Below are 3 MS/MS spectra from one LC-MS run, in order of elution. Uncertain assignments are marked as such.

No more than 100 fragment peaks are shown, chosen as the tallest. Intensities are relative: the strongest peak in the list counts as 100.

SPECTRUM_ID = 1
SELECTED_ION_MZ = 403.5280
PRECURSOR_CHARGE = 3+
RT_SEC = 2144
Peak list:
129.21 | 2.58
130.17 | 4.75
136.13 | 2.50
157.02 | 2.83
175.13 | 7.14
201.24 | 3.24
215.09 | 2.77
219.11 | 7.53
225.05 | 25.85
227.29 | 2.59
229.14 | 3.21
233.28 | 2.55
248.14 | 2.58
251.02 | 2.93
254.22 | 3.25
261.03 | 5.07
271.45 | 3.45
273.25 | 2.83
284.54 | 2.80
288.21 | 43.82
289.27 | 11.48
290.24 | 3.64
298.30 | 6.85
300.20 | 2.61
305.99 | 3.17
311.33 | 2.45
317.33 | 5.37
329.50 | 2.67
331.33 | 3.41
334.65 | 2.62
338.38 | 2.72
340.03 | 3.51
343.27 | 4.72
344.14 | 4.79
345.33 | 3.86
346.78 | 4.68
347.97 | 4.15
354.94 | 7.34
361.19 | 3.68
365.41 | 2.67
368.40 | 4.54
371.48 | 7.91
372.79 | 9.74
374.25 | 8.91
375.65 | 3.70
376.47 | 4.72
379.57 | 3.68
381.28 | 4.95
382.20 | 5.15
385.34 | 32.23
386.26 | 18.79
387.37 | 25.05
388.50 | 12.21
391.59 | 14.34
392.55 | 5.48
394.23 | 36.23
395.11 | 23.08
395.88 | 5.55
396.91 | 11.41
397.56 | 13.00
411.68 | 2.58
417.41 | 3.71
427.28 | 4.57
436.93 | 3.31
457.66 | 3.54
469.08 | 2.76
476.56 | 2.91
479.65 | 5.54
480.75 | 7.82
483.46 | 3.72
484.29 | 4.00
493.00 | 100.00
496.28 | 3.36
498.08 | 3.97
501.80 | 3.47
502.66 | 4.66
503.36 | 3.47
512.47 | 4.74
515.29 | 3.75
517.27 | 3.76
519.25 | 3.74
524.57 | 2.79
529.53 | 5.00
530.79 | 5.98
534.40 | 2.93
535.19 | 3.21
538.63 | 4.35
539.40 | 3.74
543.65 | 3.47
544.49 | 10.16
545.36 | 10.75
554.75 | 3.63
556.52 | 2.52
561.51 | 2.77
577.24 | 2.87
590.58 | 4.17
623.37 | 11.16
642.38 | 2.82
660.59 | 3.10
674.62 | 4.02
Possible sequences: not identified

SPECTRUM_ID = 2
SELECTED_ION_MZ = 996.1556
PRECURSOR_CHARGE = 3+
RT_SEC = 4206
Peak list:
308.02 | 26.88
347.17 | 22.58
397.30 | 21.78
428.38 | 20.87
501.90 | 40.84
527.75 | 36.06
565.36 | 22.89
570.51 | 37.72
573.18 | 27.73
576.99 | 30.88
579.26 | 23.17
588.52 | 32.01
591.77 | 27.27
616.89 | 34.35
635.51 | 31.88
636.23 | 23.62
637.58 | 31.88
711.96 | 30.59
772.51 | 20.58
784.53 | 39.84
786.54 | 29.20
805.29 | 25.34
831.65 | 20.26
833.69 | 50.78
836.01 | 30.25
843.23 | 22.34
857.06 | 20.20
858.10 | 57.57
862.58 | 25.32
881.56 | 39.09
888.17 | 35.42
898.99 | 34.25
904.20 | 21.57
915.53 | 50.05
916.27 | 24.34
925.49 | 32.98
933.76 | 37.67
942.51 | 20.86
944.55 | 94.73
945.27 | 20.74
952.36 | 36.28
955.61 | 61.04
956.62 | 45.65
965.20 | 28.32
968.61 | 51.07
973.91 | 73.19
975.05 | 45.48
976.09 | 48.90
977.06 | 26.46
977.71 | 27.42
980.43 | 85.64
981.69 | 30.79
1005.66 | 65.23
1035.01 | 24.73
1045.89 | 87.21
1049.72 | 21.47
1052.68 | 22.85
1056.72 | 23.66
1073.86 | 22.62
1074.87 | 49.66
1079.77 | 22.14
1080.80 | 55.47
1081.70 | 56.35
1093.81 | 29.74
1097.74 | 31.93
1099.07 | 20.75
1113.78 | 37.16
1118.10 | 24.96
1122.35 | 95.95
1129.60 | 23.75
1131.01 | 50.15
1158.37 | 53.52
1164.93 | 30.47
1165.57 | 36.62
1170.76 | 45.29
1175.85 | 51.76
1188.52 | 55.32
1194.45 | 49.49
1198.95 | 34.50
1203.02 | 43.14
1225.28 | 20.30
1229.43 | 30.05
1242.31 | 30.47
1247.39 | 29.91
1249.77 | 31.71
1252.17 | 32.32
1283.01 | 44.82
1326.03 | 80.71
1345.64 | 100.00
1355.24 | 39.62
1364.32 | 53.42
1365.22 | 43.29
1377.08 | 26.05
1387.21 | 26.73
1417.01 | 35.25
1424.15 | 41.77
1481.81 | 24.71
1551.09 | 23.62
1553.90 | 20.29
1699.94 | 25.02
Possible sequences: not identified

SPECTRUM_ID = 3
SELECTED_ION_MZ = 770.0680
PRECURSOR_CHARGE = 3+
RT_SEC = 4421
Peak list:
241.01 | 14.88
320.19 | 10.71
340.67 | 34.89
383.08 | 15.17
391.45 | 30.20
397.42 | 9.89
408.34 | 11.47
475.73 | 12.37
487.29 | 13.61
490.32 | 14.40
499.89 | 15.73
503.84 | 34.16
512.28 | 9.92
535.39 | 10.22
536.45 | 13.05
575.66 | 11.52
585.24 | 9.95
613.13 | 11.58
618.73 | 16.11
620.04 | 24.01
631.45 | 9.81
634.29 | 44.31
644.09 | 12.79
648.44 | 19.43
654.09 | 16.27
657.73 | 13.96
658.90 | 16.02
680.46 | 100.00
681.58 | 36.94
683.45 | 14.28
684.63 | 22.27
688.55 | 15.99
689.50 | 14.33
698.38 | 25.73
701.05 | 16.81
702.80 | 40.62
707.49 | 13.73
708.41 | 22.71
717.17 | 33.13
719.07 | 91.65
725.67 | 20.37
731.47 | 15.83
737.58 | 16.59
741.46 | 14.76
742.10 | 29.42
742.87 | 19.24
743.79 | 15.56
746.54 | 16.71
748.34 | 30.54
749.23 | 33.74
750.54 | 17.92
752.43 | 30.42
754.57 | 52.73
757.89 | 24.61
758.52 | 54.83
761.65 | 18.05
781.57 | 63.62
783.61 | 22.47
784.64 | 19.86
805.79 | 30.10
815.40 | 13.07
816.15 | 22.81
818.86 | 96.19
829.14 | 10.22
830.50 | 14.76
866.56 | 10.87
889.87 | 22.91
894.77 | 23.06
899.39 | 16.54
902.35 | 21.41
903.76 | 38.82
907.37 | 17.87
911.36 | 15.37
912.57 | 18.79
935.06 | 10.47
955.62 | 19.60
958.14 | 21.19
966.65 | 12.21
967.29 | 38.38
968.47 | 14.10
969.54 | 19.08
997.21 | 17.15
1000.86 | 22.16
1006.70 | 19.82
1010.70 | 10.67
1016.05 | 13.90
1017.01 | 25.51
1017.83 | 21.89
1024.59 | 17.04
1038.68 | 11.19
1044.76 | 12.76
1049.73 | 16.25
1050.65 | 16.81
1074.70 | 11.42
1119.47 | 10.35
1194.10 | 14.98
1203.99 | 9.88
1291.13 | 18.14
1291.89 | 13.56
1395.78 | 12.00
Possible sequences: unidentified

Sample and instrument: The biological material was derived from Homo sapiens. The proteins had been digested by trypsin. Spectra were recorded on LTQ Orbitrap Velos using CID fragmentation. Expect fragment mass errors of up to 0.5 m/z.